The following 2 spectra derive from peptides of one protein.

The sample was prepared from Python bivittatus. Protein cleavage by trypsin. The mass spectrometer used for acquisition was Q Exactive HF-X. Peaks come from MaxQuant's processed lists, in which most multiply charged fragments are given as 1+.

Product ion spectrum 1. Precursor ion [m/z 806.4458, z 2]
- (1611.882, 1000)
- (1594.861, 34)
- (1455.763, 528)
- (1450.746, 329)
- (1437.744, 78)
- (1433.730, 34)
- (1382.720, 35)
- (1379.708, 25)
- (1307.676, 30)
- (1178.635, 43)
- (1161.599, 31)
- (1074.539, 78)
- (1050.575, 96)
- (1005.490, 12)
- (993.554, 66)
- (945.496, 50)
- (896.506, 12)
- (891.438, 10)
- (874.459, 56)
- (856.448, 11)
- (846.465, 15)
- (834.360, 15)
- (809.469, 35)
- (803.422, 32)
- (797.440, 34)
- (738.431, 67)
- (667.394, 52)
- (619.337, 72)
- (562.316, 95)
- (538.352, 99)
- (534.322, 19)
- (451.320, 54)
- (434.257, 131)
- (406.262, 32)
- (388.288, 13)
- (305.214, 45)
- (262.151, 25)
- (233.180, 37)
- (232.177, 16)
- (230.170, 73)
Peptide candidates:
  [TMTpro]-EQGPSAAESK[TMTpro]	99%
Assignments: 451.320 (y1), 538.352 (y2), 667.394 (y3), 738.431 (y4), 809.469 (y5), 896.506 (y6), 993.554 (y7), 1050.575 (y8), 1178.635 (y9), 434.257 (b1), 562.316 (b2), 619.337 (b3), 803.422 (b5), 874.459 (b6), 945.496 (b7), 1074.539 (b8), 1161.599 (y9-NH3), 856.448 (b6-H2O), 406.262 (a1), 534.322 (a2), 846.465 (a6), 797.440 (parent-H2O^2+), 1611.882 (parent), 305.214 (whole tag)

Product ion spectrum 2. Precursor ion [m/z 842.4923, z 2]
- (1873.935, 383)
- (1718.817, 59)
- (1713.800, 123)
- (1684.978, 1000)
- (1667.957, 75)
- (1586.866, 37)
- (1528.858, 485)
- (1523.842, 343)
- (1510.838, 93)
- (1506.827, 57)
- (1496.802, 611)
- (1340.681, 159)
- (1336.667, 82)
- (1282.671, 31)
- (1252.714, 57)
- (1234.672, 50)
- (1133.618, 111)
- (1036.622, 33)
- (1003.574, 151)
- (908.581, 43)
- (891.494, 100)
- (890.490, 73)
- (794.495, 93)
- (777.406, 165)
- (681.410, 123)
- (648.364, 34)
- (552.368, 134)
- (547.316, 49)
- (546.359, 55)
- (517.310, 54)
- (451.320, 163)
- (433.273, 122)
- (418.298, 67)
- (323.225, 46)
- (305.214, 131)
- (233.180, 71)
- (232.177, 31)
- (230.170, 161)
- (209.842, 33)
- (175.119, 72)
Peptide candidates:
  [TMTpro]-QNTELLETK[TMTpro]	99%
Assignments: 451.320 (y1), 552.368 (y2), 681.410 (y3), 794.495 (y4), 1036.622 (y6), 433.273 (b1), 547.316 (b2), 648.364 (b3), 777.406 (b4), 890.490 (b5), 1003.574 (b6), 305.214 (whole tag)

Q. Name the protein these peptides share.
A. Unconventional myosin-XVIIIb (MYO18B, A0A9F3QTZ1).